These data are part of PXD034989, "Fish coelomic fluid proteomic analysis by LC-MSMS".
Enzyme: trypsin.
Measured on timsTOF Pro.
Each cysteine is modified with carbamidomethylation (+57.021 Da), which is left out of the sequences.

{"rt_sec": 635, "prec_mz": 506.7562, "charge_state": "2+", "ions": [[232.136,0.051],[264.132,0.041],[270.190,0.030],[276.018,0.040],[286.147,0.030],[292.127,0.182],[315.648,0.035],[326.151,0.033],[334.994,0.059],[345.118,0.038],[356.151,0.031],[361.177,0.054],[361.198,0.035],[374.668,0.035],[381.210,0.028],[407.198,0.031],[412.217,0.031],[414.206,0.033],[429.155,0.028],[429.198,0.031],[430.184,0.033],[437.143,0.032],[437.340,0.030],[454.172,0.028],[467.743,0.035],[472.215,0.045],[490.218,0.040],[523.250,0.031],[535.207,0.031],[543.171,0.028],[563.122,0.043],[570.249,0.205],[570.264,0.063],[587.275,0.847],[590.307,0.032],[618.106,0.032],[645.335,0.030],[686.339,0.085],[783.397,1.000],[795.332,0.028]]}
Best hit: QTPVPEEGR
Posterior probability: 0.99
Elemental formula: C42H69N13O16
Calculated mass: 1011.4985 Da
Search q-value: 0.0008
Neutral mass: 1011.498 Da
Peak assignments: 232.136 [y2], 361.177 [y3], 472.215 [y4-H2O], 490.218 [y4], 570.249 [y5-NH3], 587.275 [y5], 686.339 [y6], 783.397 [y7]